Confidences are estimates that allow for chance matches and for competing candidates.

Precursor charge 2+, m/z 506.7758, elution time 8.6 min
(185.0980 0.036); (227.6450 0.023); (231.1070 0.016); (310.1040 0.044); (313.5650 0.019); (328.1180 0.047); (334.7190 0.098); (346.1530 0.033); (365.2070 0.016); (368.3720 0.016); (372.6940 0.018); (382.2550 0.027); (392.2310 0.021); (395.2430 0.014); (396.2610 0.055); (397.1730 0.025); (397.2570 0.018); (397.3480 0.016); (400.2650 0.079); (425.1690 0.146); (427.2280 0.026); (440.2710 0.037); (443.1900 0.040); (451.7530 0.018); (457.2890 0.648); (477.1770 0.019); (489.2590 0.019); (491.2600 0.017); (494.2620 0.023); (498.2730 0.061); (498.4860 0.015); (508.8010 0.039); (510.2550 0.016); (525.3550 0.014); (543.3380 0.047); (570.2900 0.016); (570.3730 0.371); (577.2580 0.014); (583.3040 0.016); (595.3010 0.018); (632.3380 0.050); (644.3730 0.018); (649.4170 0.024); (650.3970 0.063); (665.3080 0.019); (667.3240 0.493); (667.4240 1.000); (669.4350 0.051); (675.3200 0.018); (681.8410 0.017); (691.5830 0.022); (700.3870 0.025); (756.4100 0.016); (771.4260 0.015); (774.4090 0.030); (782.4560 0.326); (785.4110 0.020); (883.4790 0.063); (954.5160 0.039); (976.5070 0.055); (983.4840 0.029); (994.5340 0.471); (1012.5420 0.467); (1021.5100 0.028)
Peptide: ETDPLGKPR (prob. 99%)
Mods: none
Molecular formula: C43H73N13O15
Calculated monoisotopic mass: 1011.5349 Da
Precursor error: +2.1 ppm
Share of listed intensity explained: 58%
Cleavages seen: 5 of 8
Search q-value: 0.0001
Observed mass: 1011.537 Da
What each peak is: 328.1180 b(3)-H2O+, 382.2550 y(3)-H2O+, 396.2610 int PLGK, 400.2650 y(3)+, 425.1690 b(4)-H2O+, 457.2890 y(4)+, 570.3730 y(5)+, 650.3970 y(6)-NH3+, 667.4240 y(6)+, 782.4560 y(7)+, 1012.5420 p+

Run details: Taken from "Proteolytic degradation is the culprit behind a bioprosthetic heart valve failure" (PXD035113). Sample species: Homo sapiens. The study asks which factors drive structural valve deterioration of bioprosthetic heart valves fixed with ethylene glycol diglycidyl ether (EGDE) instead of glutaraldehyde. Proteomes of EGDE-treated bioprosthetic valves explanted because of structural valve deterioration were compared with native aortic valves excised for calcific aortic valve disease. Protein cleavage by trypsin. Mass spectrometer used: maXis.